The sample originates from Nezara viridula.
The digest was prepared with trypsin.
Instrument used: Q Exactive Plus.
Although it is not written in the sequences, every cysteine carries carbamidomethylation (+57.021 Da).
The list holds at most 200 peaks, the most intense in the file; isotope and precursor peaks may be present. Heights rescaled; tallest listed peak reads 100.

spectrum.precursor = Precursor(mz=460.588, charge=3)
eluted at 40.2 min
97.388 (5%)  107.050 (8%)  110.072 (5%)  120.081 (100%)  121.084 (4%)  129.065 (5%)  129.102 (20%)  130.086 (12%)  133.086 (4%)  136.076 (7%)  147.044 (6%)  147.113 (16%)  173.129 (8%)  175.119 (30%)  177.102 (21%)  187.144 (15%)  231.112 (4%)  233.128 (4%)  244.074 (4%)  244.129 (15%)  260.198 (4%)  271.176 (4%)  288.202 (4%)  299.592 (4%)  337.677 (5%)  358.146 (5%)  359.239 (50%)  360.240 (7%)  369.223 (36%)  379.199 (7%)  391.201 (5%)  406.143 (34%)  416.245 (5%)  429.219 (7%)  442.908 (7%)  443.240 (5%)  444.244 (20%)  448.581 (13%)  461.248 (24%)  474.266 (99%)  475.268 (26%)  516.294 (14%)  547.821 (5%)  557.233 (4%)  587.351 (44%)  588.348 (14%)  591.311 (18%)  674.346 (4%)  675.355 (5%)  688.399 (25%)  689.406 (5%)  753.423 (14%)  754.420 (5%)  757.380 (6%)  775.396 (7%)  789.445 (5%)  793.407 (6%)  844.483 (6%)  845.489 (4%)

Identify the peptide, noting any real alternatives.
- KDSLFTTLDAIR, 99%

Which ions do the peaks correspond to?
y1+ 175.119
y2+ 288.202
y3+ 359.239
y4+ 474.266
y5+ 587.351
y6+ 688.399
y7+ 789.445
b2+ 244.129
b4+ 444.244
b5+ 591.311
b7+ 793.407
y2-NH3+ 271.176
y9-H2O++ 516.294
b6-H2O+ 674.346
b6-H2O++ 337.677
b7-H2O+ 775.396
imm(F) 120.081
imm(F) isotope 121.084
y3+ isotope 360.240
y4+ isotope 475.268
y6+ isotope 689.406